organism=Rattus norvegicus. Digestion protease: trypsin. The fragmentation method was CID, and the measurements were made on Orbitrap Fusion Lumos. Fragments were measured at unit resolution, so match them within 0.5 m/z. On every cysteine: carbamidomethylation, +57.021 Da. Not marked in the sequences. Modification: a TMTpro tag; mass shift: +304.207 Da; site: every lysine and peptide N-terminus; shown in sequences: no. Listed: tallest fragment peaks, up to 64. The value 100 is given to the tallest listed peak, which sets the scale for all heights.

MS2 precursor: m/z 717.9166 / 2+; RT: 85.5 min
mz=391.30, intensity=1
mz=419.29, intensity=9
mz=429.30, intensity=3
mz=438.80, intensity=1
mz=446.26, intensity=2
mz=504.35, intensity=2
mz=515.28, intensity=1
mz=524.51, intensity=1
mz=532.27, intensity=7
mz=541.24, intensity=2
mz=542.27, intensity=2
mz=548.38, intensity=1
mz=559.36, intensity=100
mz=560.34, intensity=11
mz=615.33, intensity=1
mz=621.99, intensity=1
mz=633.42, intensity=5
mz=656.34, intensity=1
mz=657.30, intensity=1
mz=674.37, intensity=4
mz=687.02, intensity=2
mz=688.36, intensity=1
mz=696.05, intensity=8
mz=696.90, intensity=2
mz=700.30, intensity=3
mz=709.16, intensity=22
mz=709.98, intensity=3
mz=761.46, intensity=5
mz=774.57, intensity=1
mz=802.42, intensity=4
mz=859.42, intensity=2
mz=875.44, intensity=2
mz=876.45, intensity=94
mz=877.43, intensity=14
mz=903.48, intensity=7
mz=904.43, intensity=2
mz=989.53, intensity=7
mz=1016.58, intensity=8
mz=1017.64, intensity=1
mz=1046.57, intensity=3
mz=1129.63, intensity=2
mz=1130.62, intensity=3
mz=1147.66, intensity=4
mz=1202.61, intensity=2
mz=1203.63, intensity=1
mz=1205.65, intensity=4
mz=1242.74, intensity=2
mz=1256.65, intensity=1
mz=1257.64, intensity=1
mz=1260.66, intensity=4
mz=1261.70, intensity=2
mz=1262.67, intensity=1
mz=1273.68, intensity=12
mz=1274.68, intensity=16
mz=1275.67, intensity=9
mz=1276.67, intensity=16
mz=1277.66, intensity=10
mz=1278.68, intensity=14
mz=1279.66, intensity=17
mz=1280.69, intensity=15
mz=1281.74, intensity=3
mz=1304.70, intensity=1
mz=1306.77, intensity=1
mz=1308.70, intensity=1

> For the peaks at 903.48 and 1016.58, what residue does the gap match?
The residue matching the gap of 113.10 is leucine or isoleucine (L/I), residue mass 113.08.

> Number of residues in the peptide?
Number of residues: 10.

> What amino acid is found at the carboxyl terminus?
That is arginine (R).

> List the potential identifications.
1) NLTQDLGTLR, confident

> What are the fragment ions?
446.26 y4 | 559.36 y5 | 674.37 y6 | 802.42 y7 | 903.48 y8 | 1016.58 y9 | 419.29 b1 | 532.27 b2 | 633.42 b3 | 761.46 b4 | 876.45 b5 | 989.53 b6 | 1046.57 b7 | 1147.66 b8 | 1260.66 b9 | 429.30 y4-NH3 | 542.27 y5-NH3 | 859.42 b5-NH3 | 1129.63 b8-H2O | 1130.62 b8-NH3 | 1242.74 b9-H2O | 709.16 p-H2O^2+ | 560.34 y5 iso1 | 877.43 b5 iso1 | 904.43 y8 iso1 | 1017.64 y9 iso1 | 1261.70 b9 iso1

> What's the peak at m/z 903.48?
m/z 903.48 is due to y8, that is, the last 8 residues (TQDLGTLR), charge 1+.

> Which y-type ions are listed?
y4, y5, y6, y7, y8 and y9.